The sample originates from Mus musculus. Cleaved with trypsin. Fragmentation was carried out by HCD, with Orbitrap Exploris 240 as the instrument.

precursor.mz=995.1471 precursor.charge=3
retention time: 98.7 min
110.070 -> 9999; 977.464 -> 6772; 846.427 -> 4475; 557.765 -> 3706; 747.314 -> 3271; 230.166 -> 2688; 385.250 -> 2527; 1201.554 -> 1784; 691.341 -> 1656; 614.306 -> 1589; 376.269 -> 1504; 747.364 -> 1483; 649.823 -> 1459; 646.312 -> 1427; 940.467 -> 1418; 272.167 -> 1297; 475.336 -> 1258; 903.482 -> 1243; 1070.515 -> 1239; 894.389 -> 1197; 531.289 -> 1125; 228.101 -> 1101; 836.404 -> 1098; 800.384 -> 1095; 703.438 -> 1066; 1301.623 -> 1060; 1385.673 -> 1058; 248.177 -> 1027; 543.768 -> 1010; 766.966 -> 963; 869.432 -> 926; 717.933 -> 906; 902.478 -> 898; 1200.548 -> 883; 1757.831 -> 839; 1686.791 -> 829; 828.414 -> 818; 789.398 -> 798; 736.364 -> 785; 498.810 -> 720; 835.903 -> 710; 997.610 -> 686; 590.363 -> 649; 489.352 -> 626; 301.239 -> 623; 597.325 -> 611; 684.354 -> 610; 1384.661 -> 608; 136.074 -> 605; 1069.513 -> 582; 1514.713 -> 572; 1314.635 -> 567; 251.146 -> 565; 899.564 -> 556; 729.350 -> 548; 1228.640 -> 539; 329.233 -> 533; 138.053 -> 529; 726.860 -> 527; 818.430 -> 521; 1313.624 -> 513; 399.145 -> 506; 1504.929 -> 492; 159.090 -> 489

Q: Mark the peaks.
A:
272.167 → y2
385.250 → y3
597.325 → y5
684.354 → y6
869.432 → y8
940.467 → y9
1069.513 → y10
1200.548 → y11
1313.624 → y12
1384.661 → y13
329.233 → b1
531.289 → b3
646.312 → b4
747.364 → b5
846.427 → b6
977.464 → b7
557.765 → b8^2
614.306 → b9^2
649.823 → b10^2
800.384 → b13^2
835.903 → b14^2
729.350 → b5-H2O
828.414 → b6-H2O
691.341 → b11-H2O^2
726.860 → b12-H2O^2
301.239 → a1
818.430 → a6
251.146 → internal HL
110.070 → H immonium
230.166 → tag ion
836.404 → b14^2+i
1314.635 → y12+i

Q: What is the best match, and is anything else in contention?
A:
#1 (tmt)-VSDDTVMHLATAEALMEAGQSPDLPR (prob. 99%)

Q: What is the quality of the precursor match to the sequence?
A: The calculated m/z is 995.1616, so the error is -14.6 ppm.

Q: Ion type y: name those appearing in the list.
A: y2, y3, y5, y6, y8, y9, y10, y11, y12 and y13.

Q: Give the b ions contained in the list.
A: b1, b3, b4, b5, b6, b7, b8, b9, b10, b13 and b14.